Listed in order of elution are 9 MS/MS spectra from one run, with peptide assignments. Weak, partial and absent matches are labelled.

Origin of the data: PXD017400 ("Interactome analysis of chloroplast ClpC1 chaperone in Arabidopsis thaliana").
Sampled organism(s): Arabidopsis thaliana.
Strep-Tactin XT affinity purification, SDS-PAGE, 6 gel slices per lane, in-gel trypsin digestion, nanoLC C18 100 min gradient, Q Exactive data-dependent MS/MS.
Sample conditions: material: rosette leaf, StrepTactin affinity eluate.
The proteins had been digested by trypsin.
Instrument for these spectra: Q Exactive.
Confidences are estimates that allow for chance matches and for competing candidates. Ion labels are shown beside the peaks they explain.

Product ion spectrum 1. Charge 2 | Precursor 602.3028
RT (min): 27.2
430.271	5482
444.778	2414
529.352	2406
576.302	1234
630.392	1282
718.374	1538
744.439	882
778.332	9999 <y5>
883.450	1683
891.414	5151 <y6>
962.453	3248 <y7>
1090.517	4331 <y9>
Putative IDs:
* LGAAIC[Carbamidomethyl]WE[Methyl]NR [0.30]
* LGAAIC[Carbamidomethyl]WENR[Methyl] [0.05]
The doubt is over which residue is modified.

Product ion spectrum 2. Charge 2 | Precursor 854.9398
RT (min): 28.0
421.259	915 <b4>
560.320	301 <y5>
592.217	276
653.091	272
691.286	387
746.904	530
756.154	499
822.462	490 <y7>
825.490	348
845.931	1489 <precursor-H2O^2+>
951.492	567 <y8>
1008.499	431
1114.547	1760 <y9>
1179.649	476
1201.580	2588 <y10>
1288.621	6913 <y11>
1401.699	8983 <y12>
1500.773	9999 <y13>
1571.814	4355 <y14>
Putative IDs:
* HAVLSSYEYVSQGLR [0.99]
PTMs: none
Calculated monoisotopic mass: 1707.8580 Da

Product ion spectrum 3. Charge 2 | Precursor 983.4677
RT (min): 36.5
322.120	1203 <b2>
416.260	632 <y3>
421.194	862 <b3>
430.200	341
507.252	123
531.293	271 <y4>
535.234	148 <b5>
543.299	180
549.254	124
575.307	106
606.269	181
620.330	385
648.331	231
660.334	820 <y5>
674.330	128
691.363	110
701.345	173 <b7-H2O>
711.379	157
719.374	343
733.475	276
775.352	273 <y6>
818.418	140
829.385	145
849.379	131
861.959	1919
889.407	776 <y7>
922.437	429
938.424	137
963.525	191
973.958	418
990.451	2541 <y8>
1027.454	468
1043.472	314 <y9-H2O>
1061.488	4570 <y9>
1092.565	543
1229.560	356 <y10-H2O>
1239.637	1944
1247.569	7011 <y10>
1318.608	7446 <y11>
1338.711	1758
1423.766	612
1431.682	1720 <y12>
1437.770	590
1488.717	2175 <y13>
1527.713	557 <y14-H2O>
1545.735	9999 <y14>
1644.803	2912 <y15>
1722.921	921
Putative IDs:
* C[Propionamide]FVGGLAWATNDEDLQR [0.75]

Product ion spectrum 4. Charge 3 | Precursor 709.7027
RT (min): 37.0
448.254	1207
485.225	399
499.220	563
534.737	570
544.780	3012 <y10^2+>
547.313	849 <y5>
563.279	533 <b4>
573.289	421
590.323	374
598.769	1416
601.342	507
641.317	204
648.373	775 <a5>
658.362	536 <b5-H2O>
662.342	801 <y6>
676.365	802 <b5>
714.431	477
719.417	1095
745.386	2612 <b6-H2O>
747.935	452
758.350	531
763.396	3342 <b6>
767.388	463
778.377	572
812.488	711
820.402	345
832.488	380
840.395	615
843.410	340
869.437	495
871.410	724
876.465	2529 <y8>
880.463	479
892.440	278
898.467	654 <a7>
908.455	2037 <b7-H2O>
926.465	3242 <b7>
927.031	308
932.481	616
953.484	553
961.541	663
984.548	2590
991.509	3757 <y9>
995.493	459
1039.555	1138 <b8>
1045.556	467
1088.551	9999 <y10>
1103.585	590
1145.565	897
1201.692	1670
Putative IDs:
* [Carbamidomethyl]-KFETLSYLPDLTDSELAK [0.40]
* K[Carbamidomethyl]FETLSYLPDLTDSELAK [0.25]
* KFE[Carbamidomethyl]TLSYLPDLTDSELAK [0.10]
The doubt is over which residue is modified.

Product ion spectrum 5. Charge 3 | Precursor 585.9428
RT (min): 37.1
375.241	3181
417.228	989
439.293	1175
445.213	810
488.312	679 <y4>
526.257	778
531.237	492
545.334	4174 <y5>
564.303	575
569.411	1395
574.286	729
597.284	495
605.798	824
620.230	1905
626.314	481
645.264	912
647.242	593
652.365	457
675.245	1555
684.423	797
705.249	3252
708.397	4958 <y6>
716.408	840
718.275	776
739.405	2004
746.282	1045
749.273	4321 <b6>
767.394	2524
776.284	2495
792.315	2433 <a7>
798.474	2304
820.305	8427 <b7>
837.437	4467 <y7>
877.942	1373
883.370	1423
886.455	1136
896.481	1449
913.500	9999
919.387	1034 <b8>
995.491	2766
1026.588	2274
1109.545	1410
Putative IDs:
* YFSPTEAVEYGIIDK with an aluminium ion in place of three protons (+23.958 Da); the site is not settled [0.40]

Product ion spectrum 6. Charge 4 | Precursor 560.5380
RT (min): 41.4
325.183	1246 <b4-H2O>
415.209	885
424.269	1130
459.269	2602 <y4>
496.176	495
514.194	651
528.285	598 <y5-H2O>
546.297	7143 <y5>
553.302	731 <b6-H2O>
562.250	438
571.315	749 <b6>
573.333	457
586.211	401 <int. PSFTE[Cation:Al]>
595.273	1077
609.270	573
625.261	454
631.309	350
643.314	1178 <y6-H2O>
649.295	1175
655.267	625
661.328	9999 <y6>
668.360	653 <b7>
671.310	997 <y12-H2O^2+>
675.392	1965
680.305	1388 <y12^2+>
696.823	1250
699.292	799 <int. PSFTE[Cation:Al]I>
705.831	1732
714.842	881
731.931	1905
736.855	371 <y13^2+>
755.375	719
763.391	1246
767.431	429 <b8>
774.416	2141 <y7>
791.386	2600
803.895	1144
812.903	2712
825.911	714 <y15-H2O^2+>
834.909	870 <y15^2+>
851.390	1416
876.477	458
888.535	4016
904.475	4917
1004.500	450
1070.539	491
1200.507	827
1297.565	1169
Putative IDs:
* AALSVEPVLPSFTEIDSGNLR with an aluminium ion in place of three protons (+23.958 Da); the site is not settled [0.40]

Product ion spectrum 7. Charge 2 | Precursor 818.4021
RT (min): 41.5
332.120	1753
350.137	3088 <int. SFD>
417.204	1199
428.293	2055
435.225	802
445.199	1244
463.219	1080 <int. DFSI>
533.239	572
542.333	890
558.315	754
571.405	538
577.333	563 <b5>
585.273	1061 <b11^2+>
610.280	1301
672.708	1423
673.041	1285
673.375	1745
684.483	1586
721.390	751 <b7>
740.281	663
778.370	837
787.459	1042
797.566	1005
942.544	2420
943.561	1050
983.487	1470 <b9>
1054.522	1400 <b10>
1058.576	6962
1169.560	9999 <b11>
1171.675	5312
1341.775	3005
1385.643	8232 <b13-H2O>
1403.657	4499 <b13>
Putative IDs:
* TKLSFGSFDADFSIT [0.90]
PTMs: none
Calculated monoisotopic mass: 1634.7828 Da

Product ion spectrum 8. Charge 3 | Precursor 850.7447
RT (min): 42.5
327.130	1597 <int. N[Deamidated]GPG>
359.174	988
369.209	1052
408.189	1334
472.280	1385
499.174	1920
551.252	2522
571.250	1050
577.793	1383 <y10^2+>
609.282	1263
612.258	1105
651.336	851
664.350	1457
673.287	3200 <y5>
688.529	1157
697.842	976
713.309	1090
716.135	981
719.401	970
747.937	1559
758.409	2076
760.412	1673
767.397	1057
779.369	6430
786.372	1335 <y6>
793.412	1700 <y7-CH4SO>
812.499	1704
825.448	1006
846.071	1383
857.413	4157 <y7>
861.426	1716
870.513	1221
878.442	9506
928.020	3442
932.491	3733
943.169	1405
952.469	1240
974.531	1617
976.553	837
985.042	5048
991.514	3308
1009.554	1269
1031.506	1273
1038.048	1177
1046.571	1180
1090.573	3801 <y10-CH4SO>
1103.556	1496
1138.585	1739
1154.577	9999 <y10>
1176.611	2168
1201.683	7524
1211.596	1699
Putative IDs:
* IYMYLN[Deamidated]GPGGDLTPSLAIYDTM[Oxidation]K [0.85]
PTMs: deamidation on N6 and oxidation on M22
Calculated monoisotopic mass: 2549.2070 Da

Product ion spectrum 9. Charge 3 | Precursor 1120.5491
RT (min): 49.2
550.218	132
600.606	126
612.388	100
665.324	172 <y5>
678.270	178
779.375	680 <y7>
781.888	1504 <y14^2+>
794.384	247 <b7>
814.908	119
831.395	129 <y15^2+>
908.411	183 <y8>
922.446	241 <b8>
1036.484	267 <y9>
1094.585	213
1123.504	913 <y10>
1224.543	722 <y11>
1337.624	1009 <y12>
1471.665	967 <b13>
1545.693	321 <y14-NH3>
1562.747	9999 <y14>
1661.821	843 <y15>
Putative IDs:
* NFFGSQIQSFEADILVPQLTSQEGGPETYR isolated at M+1 [0.90]
PTMs: none
Calculated monoisotopic mass: 3357.6154 Da